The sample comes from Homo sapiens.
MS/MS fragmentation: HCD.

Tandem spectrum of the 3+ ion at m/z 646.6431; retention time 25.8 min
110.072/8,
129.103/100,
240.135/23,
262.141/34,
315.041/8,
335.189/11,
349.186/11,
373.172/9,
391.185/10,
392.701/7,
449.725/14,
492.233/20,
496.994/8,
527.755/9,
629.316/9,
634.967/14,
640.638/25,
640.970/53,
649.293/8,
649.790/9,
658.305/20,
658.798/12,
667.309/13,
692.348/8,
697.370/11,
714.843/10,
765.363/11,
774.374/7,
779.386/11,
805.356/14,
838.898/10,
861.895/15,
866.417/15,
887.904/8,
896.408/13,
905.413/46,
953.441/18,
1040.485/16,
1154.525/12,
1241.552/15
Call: KSLGSSHSNSSSSSLTEKD - confident
Molecular formula: C76H128N24O35
Calculated mass: 1936.8974 Da
Matched intensity: 71%
Bond coverage: 14 of 18
Source protein: Protein FAM76B (FAM76B, Q5HYJ3)
Position in protein: 147-165
Order not shown by the fragments: G4-H7, K18-D19
Interpreted peaks: 110.072 -> immonium H; 262.141 -> y(2); 349.186 -> b(7)^2; 373.172 -> y(3)-H2O; 391.185 -> y(3); 392.701 -> b(8)^2; 449.725 -> b(9)^2; 492.233 -> y(4); 527.755 -> b(11)-H2O^2; 640.638 -> parent-H2O^3; 640.970 -> parent-NH3^3; 658.305 -> b(14)-H2O^2; 658.798 -> b(14)-NH3^2; 667.309 -> b(14)^2; 692.348 -> y(6); 697.370 -> b(7); 714.843 -> b(15)-H2O^2; 765.363 -> b(16)-H2O^2; 774.374 -> b(16)^2; 779.386 -> y(7); 805.356 -> y(16)^2; 838.898 -> b(17)^2; 861.895 -> y(17)^2; 866.417 -> y(8); 896.408 -> y(18)-H2O^2; 905.413 -> y(18)^2; 953.441 -> y(9); 1040.485 -> y(10); 1154.525 -> y(11); 1241.552 -> y(12)